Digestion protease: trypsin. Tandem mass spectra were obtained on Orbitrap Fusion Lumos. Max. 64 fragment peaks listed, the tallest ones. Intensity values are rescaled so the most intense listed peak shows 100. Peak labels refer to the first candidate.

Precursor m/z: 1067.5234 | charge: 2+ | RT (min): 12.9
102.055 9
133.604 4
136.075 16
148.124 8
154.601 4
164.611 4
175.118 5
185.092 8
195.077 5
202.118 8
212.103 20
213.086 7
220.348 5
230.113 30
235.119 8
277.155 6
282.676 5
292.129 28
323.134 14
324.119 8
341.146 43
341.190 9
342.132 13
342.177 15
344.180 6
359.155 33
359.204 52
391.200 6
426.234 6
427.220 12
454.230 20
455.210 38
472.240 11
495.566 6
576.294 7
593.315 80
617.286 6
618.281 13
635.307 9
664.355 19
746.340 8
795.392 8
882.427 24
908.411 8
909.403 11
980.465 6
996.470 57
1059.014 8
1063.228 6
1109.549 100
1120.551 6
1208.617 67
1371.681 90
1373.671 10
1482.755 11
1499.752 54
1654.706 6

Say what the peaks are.
mz,ion
102.055,imm E
136.075,imm Y
175.118,y1
185.092,int. PS
202.118,a2
212.103,b2-H2O
213.086,b2-NH3
230.113,b2
235.119,int. PH
277.155,int. IY
292.129,int. YQ
341.146,b3-H2O
341.190,y3-H2O
342.132,b3-NH3
342.177,y3-NH3
344.180,int. TEI
359.155,b3
359.204,y3
391.200,int. QYV
454.230,b4-H2O
455.210,b4-NH3
472.240,b4
576.294,y5-NH3
593.315,y5
617.286,b5-H2O
618.281,b5-NH3
635.307,b5
664.355,y6
746.340,b6-NH3
795.392,y7
882.427,y8
908.411,b7-H2O
909.403,b7-NH3
980.465,b17²⁺
996.470,y9
1059.014,parent-NH3²⁺
1109.549,y10
1208.617,y11
1371.681,y12
1499.752,y13

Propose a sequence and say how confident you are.
QTEIYQYVLNSMAPHPSR, 99%